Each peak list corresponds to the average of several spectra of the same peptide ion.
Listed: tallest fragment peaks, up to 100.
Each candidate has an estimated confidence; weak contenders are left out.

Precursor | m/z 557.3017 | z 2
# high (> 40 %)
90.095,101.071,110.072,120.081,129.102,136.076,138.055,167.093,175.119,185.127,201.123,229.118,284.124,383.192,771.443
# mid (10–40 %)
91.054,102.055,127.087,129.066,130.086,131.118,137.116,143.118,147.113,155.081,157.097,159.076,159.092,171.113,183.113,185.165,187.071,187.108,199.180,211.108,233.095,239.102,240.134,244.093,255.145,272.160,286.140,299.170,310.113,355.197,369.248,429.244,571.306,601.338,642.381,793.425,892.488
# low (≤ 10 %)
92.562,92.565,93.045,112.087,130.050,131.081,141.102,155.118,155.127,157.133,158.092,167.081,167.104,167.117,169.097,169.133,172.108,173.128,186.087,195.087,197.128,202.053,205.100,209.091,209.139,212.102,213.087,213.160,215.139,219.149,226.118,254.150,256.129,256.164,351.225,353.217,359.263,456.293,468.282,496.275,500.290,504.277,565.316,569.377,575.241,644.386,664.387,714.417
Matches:
#1 GADVGITMIAR[+10.0083] (0.90)
Mods: a heavy SILAC label on R11
Molecular formula: C40[13C]6H82N10[15N]4O15S
Share of listed intensity explained: 15%
Bond coverage: 9 of 10
From protein: NADH-quinone oxidoreductase subunit G (nuoG, P33602)
Peak identities:
y1 185.13
y7 771.44
a2 101.07
b2 129.07
b3 244.09
y5 601.34
y3 369.25
y2 256.16
y1-H2O 167.12
y4 500.29
y6 714.42

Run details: The sample is from Escherichia coli. Note that fragmentation was by HCD.